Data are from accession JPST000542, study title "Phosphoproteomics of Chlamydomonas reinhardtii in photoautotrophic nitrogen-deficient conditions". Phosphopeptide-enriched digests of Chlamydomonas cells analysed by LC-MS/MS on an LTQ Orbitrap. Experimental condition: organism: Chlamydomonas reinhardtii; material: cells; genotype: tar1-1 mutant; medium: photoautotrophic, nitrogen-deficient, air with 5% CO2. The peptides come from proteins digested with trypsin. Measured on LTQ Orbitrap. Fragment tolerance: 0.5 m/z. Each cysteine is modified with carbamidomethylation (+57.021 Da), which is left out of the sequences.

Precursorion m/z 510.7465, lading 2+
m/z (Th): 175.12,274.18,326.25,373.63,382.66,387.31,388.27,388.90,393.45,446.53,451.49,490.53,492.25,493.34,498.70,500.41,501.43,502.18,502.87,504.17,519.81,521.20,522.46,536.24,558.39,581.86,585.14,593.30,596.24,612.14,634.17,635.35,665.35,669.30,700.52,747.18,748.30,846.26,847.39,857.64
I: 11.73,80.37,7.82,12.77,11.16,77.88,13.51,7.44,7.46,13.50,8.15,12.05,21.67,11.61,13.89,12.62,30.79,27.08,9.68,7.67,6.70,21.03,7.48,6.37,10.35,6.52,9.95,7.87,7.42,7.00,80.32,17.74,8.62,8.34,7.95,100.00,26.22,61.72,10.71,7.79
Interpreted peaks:
| m/z | ion |
|---|---|
| 747.18 | b(7) |
| 274.18 | y(2) |
| 634.17 | b(6) |
| 387.31 | y(3) |
| 846.26 | b(8) |
| 501.43 | precursor-H2O 2+ |
| 521.20 | b(5) |
| 635.35 | b(6) M+1 |
| 388.27 | y(3) M+1 |
| 500.41 | y(4) |
| 175.12 | y(1) |
| 847.39 | b(8) M+1 |
| 504.17 | b(5)-NH3 |
| 536.24 | b(6)-H3PO4 |
Peptide: (pyro)-QGS(ph)GQLLVR - 99%
PTMs: cyclisation to pyroglutamate on the N-terminus and phosphorylation on S3 | Chemical formula: C40H70N13O16P | Bond coverage: 4 of 8 | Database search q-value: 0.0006 | Precursor neutral mass: 1019.478 Da